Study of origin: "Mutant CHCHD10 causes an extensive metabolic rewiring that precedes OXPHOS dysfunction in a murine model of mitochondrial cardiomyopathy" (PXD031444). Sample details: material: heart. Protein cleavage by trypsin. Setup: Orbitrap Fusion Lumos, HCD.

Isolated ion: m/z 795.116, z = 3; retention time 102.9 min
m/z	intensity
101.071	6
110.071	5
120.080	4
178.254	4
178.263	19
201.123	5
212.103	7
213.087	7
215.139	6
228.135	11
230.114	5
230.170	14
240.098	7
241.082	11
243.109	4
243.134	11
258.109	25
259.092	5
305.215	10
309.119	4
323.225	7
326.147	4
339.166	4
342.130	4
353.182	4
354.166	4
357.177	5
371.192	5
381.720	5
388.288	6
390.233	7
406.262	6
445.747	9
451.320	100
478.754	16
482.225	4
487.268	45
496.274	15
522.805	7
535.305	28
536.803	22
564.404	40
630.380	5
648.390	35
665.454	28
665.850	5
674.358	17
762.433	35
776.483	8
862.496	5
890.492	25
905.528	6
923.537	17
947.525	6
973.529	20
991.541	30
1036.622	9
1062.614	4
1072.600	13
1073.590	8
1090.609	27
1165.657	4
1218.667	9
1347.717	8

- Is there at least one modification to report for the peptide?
  Yes. To report: a TMTpro tag on the N-terminus and a TMTpro tag on K15.

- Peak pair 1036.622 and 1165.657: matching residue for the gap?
  Taking the difference yields 129.035, in agreement with glutamate (E), residue mass 129.043.

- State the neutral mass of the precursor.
  It is 2382.326 Da, since (m/z − 1.00728) × 3 gives that value.

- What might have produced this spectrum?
  (+304.21)-TELNQTVQELEETLK(+304.21)
Conf.: very strong, 99%

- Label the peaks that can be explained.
  101.071 is imm(Q), 201.123 is internal TV, 212.103 is internal QT-H2O, 215.139 is internal TL, 228.135 is internal LN, 230.114 is internal QT, 240.098 is internal QE-H2O, 241.082 is internal EE-H2O, 243.109 is internal NQ, 243.134 is internal EL, 258.109 is internal QE, 259.092 is internal EE, 305.215 is whole tag, 339.166 is internal ELN-H2O, 353.182 is internal QEL-H2O, 357.177 is internal ELN, 371.192 is internal QEL, 406.262 is b1, 451.320 is y1, 535.305 is b2, 564.404 is y2, 630.380 is b3-H2O, 648.390 is b3, 665.454 is y3, 762.433 is b4, 776.483 is y4-H2O, 862.496 is a5, 890.492 is b5, 905.528 is y5-H2O, 923.537 is y5, 973.529 is b6-H2O, 991.541 is b6, 1036.622 is y6, 1062.614 is a7, 1072.600 is b7-H2O, 1073.590 is b7-NH3, 1090.609 is b7, 1165.657 is y7, 1218.667 is b8, 1347.717 is b9

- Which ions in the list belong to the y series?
  y1, y2, y3, y5, y6 and y7.

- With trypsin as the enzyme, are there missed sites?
  No.